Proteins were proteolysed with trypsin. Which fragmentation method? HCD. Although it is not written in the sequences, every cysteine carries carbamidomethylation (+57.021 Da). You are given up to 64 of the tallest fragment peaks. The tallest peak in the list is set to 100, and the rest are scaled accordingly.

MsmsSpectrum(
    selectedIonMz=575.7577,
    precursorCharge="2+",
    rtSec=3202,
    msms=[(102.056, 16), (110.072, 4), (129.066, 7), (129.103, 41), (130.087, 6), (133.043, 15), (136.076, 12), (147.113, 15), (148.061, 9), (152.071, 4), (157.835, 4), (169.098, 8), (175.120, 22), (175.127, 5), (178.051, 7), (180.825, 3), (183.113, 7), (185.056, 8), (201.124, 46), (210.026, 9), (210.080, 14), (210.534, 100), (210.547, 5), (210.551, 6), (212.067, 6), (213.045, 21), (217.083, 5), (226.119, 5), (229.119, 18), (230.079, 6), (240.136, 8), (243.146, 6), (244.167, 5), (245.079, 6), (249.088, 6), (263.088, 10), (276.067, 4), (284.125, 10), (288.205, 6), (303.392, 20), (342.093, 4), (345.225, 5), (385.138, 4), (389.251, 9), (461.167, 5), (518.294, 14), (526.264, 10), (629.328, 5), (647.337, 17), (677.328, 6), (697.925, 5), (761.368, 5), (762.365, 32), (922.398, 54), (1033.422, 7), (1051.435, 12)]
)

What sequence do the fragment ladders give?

The precursor has m/z 575.7577 and charge 2+, which gives a neutral mass of 1149.501 Da.

Reading the y ions from the C-terminus, with water plus a proton (19.018) as the start:
y1 175.120: +156.102 = R
y2 288.205: +113.085 = L/I
y3 389.251: +101.046 = T
y4 518.294: +129.043 = E
y5 647.337: +129.043 = E
y6 762.365: +115.028 = D
y7 922.398: +160.033 = C(+57.02)
y8 1051.435: +129.037 = E
Remainder from the last y ion to MH+: 99.07 = V

With a calculated mass of 1149.497 Da, VECDEETLR is the matched peptide. The steps do not tell L from I, so the letters chosen there are not shown by the ladders.

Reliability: 99%
Peak annotations: 102.056 = imm(E), 133.043 = imm(C(cam)), 175.120 = y1, 201.124 = a2, 229.119 = b2, 288.205 = y2, 389.251 = y3, 518.294 = y4, 629.328 = y5-18, 647.337 = y5, 762.365 = y6, 922.398 = y7, 1033.422 = y8-18, 1051.435 = y8